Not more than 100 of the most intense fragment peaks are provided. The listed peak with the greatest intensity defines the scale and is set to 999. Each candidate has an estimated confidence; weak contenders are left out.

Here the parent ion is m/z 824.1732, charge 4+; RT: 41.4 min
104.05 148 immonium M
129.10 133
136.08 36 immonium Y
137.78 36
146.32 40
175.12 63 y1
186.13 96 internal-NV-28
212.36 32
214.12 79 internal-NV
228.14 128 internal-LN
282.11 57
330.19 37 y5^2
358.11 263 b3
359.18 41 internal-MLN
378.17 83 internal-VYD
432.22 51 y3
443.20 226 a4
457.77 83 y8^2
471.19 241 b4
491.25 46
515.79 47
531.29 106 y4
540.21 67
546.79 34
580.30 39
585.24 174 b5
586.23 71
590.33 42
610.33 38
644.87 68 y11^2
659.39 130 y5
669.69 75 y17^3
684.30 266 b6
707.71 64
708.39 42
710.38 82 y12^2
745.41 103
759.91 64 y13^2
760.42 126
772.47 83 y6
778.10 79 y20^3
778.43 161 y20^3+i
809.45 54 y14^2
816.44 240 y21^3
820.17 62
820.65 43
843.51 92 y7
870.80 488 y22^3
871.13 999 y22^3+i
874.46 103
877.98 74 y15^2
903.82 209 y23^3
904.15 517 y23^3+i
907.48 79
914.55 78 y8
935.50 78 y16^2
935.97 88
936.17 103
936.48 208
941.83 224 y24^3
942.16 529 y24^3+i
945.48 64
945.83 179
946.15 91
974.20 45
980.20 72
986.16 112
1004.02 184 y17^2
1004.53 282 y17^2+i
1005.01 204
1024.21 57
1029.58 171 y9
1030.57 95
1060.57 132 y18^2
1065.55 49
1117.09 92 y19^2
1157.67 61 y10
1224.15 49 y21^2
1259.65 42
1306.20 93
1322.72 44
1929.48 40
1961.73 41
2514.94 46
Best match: (pyro)-QDMLNVYDVLLHDHVVMMKDAALKVQER, probability 99%
Modified residues: cyclisation to pyroglutamate on the N-terminus; Calculated mass: 3292.6407 Da; Precursor error: +7.0 ppm; Observed mass: 3292.664 Da; Order taken from the database: Q1-M3, Q26-E27

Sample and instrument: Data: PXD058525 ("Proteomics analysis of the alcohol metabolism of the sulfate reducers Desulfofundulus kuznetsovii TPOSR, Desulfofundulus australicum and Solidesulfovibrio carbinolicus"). Enzymatic digestion was performed using trypsin. Instrument: Orbitrap Exploris 480; fragmentation: HCD.